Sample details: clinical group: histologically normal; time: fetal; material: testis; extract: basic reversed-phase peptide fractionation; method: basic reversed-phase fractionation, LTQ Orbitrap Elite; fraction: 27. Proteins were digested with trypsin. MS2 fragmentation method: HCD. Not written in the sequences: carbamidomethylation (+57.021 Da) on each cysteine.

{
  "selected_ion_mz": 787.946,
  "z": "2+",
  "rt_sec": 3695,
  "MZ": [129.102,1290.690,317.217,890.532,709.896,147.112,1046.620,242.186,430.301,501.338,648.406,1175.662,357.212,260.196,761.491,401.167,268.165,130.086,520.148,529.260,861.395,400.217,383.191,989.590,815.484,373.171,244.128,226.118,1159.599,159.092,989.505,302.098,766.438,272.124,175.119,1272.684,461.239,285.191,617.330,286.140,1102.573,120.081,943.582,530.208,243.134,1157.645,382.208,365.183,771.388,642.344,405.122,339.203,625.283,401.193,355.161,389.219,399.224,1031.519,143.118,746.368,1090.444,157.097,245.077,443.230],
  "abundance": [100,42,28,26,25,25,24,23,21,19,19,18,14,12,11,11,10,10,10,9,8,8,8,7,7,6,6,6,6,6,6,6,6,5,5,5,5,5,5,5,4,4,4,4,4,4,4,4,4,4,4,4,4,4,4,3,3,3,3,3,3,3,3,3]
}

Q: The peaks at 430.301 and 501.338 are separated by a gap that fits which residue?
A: Subtraction gives 71.037, which matches the residue mass of alanine (A) (71.037).

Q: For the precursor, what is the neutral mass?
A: The m/z less the proton mass (1.00728), all multiplied by 2, is 1573.877 Da.

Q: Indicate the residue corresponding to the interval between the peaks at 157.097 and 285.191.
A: The gap comes to 128.094. The residue that fits is lysine (K), residue mass 128.095.

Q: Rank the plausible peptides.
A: (carb)-LKDEGVELFAIGIK
Certainty: 0.99
Could also be: none

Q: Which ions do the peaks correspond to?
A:
imm F 120.081
a1 129.102
y1-NH3 130.086
y1 147.112
b1 157.097
y2-H2O 242.186
int(EL) 243.134
int(KD) 244.128
int(DE) 245.077
y2 260.196
b2-NH3 268.165
b2 285.191
int(EGV) 286.140
int(DEG) 302.098
y3 317.217
int(KDE-H2O) 355.161
int(KDE) 373.171
b3-H2O 382.208
b3-NH3 383.191
int(FAIG) 389.219
int(GVEL) 399.224
b3 400.217
int(DEGV) 401.167
y4 430.301
int(ELFA) 461.239
y5 501.338
b4 529.260
y6 648.406
y13 2+ 709.896
y7 761.491
y8 890.532
y10 1046.620
y11-H2O 1157.645
y11 1175.662
y12-H2O 1272.684
y12 1290.690

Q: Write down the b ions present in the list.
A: b1, b2, b3 and b4.